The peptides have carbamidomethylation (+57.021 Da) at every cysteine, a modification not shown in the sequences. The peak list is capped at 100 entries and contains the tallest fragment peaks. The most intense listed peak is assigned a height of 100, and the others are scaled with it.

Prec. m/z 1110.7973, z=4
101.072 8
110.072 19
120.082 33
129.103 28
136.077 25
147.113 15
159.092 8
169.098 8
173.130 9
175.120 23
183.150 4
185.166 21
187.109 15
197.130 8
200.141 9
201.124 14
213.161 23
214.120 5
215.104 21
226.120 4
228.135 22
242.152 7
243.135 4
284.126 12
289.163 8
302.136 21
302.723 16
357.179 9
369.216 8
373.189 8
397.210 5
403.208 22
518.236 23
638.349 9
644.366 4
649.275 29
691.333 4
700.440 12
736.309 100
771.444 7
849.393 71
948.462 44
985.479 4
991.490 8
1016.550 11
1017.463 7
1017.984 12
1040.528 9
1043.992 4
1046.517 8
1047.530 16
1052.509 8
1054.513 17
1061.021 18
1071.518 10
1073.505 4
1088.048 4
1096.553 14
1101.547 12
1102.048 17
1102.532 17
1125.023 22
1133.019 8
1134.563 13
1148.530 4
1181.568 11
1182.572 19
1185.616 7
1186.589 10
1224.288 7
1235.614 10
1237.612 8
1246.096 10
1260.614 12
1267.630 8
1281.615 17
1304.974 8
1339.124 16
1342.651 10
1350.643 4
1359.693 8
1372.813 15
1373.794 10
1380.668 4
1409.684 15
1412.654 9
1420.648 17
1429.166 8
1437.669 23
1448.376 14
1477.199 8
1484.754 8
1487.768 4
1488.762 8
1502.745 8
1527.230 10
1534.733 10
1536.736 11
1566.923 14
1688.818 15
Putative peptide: VDSLNDEINFLKVLYDAELSQMQTHVSDTSVVLSMDNNR (confidence 99%)
Chemical formula: C189H303N51O68S2
Calculated mass: 4439.1261 Da
Explained intensity: 60%
Bonds covered: 25 of 38
Protein's organism: Homo sapiens
Observed mass: 4439.160 Da
Fragment matches:
101.07  immonium Q
110.07  immonium H
120.08  immonium F
136.08  immonium Y
173.13  int(SL-CO)
175.12  y1
185.17  int(VL-CO)
187.11  a2
200.14  int(LN-CO)
201.12  int(SL)
213.16  int(VL)
215.10  b2
228.14  int(LN)
243.14  int(EI)
284.13  b3-H2O
289.16  y2
302.14  b3
357.18  int(EIN)
397.21  b4-H2O
403.21  y3
518.24  y4
649.28  y5
736.31  y6
849.39  y7
948.46  y8
1047.53  y9
1088.05  b19-NH3++
1096.55  b19++
1125.02  y20++
1134.56  y10
1181.57  y21++
1235.61  y11
1246.10  y22++
1260.61  b11
1281.62  y23++
1339.12  y24++
1342.65  y35+++
1350.64  y12
1420.65  y25++
1437.67  y13
1477.20  y26++
1487.77  b13
1536.74  y14
1688.82  b30-NH3++

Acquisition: The biological source of the sample is Homo sapiens. Conditions of this sample: material: saliva; clinical group: healthy; fraction: 5. The digest was prepared with trypsin. Fragmentation: HCD.